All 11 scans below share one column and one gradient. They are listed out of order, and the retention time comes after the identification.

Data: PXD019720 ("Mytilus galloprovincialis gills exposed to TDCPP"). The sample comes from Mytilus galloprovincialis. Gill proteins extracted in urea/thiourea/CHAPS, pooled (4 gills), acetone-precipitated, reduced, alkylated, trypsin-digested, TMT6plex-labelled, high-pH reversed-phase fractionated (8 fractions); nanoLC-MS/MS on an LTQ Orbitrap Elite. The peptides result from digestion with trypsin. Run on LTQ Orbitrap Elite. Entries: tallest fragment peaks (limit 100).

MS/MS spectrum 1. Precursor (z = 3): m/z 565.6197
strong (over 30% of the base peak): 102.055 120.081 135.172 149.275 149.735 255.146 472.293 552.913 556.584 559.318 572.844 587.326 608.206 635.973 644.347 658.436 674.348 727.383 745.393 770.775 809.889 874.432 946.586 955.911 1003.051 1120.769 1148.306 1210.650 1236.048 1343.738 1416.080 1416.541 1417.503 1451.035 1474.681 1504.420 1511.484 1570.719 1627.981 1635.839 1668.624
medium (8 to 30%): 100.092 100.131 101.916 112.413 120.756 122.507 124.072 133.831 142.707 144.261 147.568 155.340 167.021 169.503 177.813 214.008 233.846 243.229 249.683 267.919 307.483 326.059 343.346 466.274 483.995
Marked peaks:
immonium E 102.055
immonium F 120.081
y_2-NH3 255.146
b_2 472.293
y_5 559.318
b_3 587.326
b_4 644.347
y_6 674.348
b_5-H2O 727.383
b_5 745.393
b_6 874.432
Leading candidate: (tmt)-LEDGTEFDSSIPR
Assignment confidence: near certain
Close rivals: nothing close
Recorded at 128.3 min

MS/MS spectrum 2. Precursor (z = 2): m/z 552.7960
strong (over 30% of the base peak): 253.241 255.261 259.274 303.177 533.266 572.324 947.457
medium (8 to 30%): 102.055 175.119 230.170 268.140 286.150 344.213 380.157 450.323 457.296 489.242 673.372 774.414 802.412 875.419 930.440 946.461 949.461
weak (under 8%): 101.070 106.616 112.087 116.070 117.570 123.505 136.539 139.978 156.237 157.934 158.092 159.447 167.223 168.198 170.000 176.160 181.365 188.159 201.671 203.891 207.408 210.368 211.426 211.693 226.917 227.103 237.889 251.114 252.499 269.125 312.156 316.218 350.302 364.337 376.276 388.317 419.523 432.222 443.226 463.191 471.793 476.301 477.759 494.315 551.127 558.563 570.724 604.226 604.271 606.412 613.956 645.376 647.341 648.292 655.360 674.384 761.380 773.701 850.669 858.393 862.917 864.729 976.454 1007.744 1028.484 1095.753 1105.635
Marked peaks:
immonium Q 101.070
immonium E 102.055
immonium R-NH3 112.087
y_1-NH3 158.092
y_1 175.119
tag ion 230.170
y_2-NH3 286.150
y_2 303.177
a_1 316.218
b_1 344.213
y_3 432.222
b_2 457.296
y_4 533.266
b_3 572.324
a_4 645.376
y_5 648.292
b_4-H2O 655.360
b_4 673.372
y_6 761.380
a_5 774.414
b_5 802.412
Leading candidate: (tmt)-NIDTEQR
Assignment confidence: near certain
Close rivals: nothing close
Recorded at 37.5 min

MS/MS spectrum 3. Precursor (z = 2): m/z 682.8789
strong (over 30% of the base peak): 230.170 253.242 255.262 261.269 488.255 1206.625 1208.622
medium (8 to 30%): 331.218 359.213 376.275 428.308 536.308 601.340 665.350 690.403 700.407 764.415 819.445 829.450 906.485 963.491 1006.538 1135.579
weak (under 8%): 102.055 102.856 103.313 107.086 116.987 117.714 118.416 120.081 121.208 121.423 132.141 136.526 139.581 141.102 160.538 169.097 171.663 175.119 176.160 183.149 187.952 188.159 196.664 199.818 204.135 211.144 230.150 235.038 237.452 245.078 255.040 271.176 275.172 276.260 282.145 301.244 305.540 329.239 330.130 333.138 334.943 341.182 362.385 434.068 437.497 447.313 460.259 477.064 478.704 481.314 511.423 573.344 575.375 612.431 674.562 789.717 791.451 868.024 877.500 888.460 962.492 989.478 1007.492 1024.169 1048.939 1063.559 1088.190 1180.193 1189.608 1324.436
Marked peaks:
immonium E 102.055
tag ion 230.170
a_1 331.218
b_1 359.213
y_1 376.275
a_2 460.259
b_2 488.255
y_2 536.308
a_3 573.344
b_3 601.340
y_3 665.350
b_4 700.407
y_4 764.415
b_5 829.450
y_5 877.500
b_6 989.478
y_6 1006.538
Leading candidate: (tmt)-EEIVEC(cam)K(tmt)
Assignment confidence: near certain
Close rivals: nothing close
Recorded at 84.6 min

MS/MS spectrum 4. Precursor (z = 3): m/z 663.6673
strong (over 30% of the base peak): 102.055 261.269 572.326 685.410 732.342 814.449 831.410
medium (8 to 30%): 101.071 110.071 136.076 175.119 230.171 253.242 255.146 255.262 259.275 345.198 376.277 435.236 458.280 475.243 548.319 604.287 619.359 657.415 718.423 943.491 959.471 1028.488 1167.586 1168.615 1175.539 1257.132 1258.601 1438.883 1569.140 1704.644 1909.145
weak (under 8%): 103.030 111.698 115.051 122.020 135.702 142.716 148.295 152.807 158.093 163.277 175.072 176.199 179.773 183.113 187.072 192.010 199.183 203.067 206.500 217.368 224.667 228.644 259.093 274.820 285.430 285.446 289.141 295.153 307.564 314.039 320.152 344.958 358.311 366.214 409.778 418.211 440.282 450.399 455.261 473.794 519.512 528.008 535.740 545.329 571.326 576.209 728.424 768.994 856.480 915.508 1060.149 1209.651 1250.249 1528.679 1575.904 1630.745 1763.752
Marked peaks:
immonium Q 101.071
immonium E 102.055
immonium H 110.071
immonium Y 136.076
y_1-NH3 158.093
y_1 175.119
tag ion 230.171
y_2-NH3 295.153
b_1 345.198
b_2 458.280
y_3 475.243
b_3 572.326
y_4 604.287
a_4 657.415
b_4 685.410
y_5 732.342
b_5 814.449
y_6 831.410
b_6 943.491
y_7 959.471
y_8-H2O 1028.488
y_9 1175.539
Leading candidate: (tmt)-DLNLEESQVQEYHR
Assignment confidence: near certain
Close rivals: nothing close
Recorded at 98.1 min

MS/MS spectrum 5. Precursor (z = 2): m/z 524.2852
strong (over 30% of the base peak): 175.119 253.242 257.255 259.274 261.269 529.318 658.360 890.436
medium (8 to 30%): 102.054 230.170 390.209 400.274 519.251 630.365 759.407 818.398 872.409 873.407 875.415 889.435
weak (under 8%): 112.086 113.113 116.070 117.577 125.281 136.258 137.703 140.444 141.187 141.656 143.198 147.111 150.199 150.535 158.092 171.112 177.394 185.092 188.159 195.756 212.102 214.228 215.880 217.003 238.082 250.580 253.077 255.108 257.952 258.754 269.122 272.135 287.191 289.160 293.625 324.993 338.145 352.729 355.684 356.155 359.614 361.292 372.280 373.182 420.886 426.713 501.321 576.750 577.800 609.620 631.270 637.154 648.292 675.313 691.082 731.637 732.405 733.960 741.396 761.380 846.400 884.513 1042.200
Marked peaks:
immonium E 102.054
immonium R-NH3 112.086
y_1-NH3 158.092
y_1 175.119
tag ion 230.170
y_2-NH3 272.135
b_1 287.191
y_2 289.160
a_2 372.280
y_3-NH3 373.182
y_3 390.209
b_2 400.274
a_3 501.321
y_4 519.251
b_3 529.318
a_4 630.365
y_5-NH3 631.270
y_5 648.292
b_4 658.360
b_5-H2O 741.396
b_5 759.407
y_6 761.380
Leading candidate: (tmt)-GLEETNR
Assignment confidence: near certain
Close rivals: nothing close
Recorded at 36.8 min

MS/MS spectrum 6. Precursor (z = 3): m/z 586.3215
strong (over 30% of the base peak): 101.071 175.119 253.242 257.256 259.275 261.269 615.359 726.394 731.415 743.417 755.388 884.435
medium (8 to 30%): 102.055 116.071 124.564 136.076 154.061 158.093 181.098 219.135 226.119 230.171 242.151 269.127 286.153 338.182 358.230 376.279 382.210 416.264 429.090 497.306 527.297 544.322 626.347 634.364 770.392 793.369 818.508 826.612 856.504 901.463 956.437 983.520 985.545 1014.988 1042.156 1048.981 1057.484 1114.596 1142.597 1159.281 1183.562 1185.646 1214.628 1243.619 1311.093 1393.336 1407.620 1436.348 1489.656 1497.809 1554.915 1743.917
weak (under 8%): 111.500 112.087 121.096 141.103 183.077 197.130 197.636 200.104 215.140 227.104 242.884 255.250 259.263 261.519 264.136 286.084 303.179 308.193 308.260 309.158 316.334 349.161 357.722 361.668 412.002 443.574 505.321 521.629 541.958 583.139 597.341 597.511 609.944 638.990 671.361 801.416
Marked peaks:
immonium Q 101.071
immonium E 102.055
immonium R-NH3 112.087
y_1-NH3 158.093
y_1 175.119
tag ion 230.171
y_2-NH3 286.153
y_2 303.179
b_1 358.230
y_3 416.264
b_2-NH3 497.306
y_4-NH3 527.297
y_4 544.322
y_5 615.359
b_3-NH3 626.347
b_9++ 671.361
y_6-NH3 726.394
y_6 743.417
b_4-NH3 755.388
y_7 856.504
b_5-NH3 884.435
b_5 901.463
y_8 985.545
y_9 1114.596
b_7 1142.597
y_10 1243.619
Leading candidate: (tmt)-QREEEIQAQLQR
Assignment confidence: near certain
Close rivals: nothing close
Recorded at 66.3 min

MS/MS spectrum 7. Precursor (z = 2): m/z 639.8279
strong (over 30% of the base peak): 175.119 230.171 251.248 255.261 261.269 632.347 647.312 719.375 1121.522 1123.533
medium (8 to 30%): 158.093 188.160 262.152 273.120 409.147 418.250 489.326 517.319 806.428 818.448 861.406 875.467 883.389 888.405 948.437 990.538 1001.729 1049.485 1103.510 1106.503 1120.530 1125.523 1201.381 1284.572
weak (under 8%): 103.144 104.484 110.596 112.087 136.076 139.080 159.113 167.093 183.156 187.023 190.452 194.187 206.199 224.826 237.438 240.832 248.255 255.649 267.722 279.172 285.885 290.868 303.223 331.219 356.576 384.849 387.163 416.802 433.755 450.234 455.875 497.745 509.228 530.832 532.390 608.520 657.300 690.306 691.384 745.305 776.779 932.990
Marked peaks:
immonium R-NH3 112.087
y_1-NH3 158.093
y_1 175.119
tag ion 230.171
y_2-NH3 273.120
a_1 303.223
b_1 331.219
y_3-NH3 387.163
b_2 418.250
a_3 489.326
b_3 517.319
b_4 632.347
y_6 647.312
a_5 691.384
b_5 719.375
y_7-NH3 745.305
b_6 818.448
y_8 861.406
b_7 875.467
y_9 948.437
Leading candidate: (tmt)-TSVDSVGNDR
Assignment confidence: near certain
Close rivals: nothing close
Recorded at 46.1 min

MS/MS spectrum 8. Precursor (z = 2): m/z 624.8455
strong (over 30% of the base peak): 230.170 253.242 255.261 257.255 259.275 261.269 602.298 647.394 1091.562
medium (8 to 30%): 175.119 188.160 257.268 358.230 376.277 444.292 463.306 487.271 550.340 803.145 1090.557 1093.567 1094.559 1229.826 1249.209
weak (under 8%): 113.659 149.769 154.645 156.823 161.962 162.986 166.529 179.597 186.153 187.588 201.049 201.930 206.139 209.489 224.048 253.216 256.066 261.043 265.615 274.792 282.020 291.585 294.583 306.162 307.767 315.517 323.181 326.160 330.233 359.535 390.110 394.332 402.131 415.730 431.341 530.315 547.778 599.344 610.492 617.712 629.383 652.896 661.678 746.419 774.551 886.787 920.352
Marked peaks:
tag ion 230.170
a_1 330.233
b_1 358.230
y_1 376.277
y_2 463.306
b_2 487.271
y_3 550.340
b_3 602.298
y_4-H2O 629.383
y_4 647.394
Leading candidate: (tmt)-QEDPSSK(tmt)
Assignment confidence: near certain
Close rivals: nothing close
Recorded at 38.4 min

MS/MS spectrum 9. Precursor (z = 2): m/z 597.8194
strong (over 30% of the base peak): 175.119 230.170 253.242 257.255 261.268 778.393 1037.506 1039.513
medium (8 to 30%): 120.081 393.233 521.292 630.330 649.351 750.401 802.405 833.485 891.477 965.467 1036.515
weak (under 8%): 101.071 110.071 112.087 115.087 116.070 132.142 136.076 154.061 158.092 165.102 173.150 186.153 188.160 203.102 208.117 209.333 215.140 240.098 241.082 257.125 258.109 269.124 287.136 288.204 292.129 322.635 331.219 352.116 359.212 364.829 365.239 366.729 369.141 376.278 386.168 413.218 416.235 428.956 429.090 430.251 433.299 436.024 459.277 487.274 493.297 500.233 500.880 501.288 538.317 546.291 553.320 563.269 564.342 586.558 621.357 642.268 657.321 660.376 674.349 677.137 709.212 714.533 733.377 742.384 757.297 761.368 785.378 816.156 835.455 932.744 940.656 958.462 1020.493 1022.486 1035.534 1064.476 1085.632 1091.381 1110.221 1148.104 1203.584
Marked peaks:
immonium Q 101.071
immonium R-NH3 112.087
immonium Y 136.076
y_1-NH3 158.092
y_1 175.119
tag ion 230.170
y_2-NH3 287.136
a_1 365.239
int QQE 386.168
b_1 393.233
a_2 493.297
int QELE 500.233
b_2 521.292
y_4 546.291
a_3 621.357
b_3 649.351
y_5-NH3 657.321
y_5 674.349
a_4 750.401
b_4-NH3 761.368
b_4 778.393
y_6-NH3 785.378
y_6 802.405
b_5 891.477
Leading candidate: (tmt)-YQQELER
Assignment confidence: near certain
Close rivals: nothing close
Recorded at 62.1 min

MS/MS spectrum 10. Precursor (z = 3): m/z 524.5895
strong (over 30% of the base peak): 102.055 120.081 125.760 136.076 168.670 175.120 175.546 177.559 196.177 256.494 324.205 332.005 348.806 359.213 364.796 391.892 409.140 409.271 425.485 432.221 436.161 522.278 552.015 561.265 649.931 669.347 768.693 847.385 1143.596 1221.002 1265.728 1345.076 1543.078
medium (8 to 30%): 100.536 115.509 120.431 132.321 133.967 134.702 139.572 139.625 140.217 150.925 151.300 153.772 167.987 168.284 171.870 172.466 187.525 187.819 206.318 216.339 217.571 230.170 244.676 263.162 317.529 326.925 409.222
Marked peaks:
immonium E 102.055
immonium F 120.081
immonium Y 136.076
y_1 175.120
tag ion 230.170
b_1 359.213
y_3 432.221
b_2 522.278
y_4 561.265
b_3 669.347
Leading candidate: (tmt)-EYFENVEQER
Assignment confidence: near certain
Close rivals: nothing close
Recorded at 100.4 min

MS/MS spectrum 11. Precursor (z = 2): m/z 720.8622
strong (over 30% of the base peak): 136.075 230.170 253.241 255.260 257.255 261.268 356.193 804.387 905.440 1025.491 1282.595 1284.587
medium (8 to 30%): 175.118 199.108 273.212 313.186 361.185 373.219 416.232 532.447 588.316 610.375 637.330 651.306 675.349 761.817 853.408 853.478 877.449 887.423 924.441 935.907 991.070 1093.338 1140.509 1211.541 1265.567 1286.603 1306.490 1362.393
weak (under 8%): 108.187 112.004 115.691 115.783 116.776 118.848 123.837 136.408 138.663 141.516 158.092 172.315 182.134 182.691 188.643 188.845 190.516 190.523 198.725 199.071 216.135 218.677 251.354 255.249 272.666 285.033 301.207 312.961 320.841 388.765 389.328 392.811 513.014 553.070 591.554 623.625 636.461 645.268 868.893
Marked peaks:
immonium Y 136.075
y_1-NH3 158.092
y_1 175.118
tag ion 230.170
a_1 273.212
b_1 301.207
y_3-NH3 356.193
y_3 373.219
b_2 416.232
b_4 588.316
y_5 637.330
b_5 675.349
b_6 804.387
y_7 853.408
a_7 877.449
b_7-H2O 887.423
b_7 905.440
y_8 924.441
y_9 1025.491
y_10 1140.509
Leading candidate: (tmt)-ADTASETYPTR
Assignment confidence: near certain
Close rivals: nothing close
Recorded at 55.1 min